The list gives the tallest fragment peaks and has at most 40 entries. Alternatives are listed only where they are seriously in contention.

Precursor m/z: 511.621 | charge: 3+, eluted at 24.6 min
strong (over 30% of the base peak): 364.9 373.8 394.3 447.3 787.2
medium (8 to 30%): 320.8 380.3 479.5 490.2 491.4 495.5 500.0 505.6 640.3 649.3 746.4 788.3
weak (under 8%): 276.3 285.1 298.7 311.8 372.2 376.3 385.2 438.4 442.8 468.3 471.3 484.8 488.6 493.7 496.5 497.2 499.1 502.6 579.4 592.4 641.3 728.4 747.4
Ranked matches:
1. (tmt)-THTAFPGTDK(tmt) (near certain)
Modifications: a TMT 6/10/11-plex tag on the N-terminus and a TMT 6/10/11-plex tag on K10 | Chemical formula: C63[13C]8H111N15[15N]2O20 | Explained intensity: 70% | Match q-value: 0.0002 | From protein: Zinc finger protein 503 (ZNF503, Q96F45) | Residues: 541-550
Matched peaks: b3^2+ at 285.1, b4^2+ at 320.8, y5-18^2+ at 364.9, y5^2+ at 373.8, y1 at 376.3, b5^2+ at 394.3, b6^2+ at 442.8, y6^2+ at 447.3, b2 at 468.3, b7^2+ at 471.3, parent-18^3+ at 505.6, b9^2+ at 579.4, y3 at 592.4, b4 at 640.3, b4 M+1 at 641.3, y4 at 649.3, y5 at 746.4, y5 M+1 at 747.4, b5 at 787.2, b5 M+1 at 788.3

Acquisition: organism=Homo sapiens. Sample details: run type: fraction series; material: hiPSC-derived pancreatic endocrine cells and adult pancreatic islets (mixed in TMT pool); extract: basic pH reversed-phase peptide fraction. The protein sample was treated with trypsin for digestion. Acquired on Orbitrap Fusion with CID. Expect fragment mass errors of up to 0.5 m/z.